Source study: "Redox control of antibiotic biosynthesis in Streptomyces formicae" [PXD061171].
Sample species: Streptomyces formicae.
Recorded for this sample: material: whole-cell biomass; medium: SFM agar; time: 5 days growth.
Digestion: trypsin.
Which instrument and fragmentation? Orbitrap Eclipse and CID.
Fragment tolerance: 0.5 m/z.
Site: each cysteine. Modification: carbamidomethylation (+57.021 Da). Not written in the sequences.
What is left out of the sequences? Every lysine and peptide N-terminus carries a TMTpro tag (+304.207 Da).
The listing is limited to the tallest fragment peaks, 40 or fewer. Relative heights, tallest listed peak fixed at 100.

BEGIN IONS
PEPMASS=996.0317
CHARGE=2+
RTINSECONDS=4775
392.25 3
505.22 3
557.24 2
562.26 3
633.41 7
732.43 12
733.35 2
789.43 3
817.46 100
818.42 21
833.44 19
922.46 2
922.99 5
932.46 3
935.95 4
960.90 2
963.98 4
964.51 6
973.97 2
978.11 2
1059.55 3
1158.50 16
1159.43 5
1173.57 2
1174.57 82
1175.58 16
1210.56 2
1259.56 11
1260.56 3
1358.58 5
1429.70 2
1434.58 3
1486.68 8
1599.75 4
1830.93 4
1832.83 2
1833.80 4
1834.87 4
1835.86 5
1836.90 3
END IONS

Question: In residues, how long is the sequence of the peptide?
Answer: A total of 15 residues.

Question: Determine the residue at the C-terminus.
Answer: R (arginine).

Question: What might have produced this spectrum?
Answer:
1. SLGAVTPEDPYPVWR (confidence 0.99)

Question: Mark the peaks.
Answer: 557.24 (y4), 817.46 (y6 +PY), 932.46 (y7 +D), 1158.50 (y9 +PE), 1259.56 (y10 +T), 1358.58 (y11 +V), 1429.70 (y12 +A), 1486.68 (y13 +G), 1599.75 (y14 +L), 392.25 (b1 +S), 505.22 (b2 +L), 562.26 (b3 +G), 633.41 (b4 +A), 732.43 (b5 +V), 833.44 (b6 +T), 1059.55 (b8 +PE), 1174.57 (b9 +D), 1434.58 (b11 +PY), 733.35 (b5 isotope), 818.42 (y6 isotope), 1159.43 (y9 isotope), 1175.58 (b9 isotope), 1260.56 (y10 isotope)

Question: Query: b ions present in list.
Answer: b1, b2, b3, b4, b5, b6, b8, b9 and b11.

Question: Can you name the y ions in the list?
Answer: y4, y6, y7, y9, y10, y11, y12, y13 and y14.